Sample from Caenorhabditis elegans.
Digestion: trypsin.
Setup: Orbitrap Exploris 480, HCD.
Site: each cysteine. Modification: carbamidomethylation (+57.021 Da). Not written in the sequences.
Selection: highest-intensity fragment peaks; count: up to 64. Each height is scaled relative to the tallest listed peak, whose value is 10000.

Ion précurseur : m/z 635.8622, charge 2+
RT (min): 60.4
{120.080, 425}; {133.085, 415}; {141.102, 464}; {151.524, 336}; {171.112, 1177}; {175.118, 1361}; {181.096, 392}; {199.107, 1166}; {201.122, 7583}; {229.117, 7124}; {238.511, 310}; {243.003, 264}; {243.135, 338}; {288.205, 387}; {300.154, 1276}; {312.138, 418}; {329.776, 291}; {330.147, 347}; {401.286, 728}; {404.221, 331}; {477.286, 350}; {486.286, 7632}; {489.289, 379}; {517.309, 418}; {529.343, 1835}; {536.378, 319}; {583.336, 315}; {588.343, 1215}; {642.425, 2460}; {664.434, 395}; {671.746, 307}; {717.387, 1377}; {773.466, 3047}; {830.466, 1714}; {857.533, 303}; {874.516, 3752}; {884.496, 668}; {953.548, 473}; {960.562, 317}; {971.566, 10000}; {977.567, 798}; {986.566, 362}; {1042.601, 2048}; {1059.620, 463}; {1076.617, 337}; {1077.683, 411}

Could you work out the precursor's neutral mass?
(m/z − 1.00728) × 2 = 1269.710 Da.

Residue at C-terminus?
Arginine [R].

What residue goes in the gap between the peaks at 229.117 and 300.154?
Between the peaks lies a gap of 71.037, matching alanine (A), for which the residue mass is 71.037.

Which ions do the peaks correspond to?
971.57 y8+, 486.29 y8++, 201.12 a2+, 229.12 b2+, 874.52 y7+, 773.47 y6+, 642.43 y5+, 1042.60 y9+, 529.34 y4+, 175.12 y1+, 300.15 b3+, 171.11 int. PT-CO, 199.11 int. PT, 401.29 y3+, 953.55 y8-H2O+, 312.14 int. PTM-H2O, 181.10 int. PT-H2O, 288.21 y2+, 477.29 y8-H2O++, 330.15 int. PTM

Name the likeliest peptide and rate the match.
- DLAPTMLQLLR, almost certain

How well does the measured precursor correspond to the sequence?
With a calculated m/z of 635.8630, the error comes to -1.3 ppm.

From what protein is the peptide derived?
SH2 domain-containing protein (rde-2, Q19672), residues 348 to 358.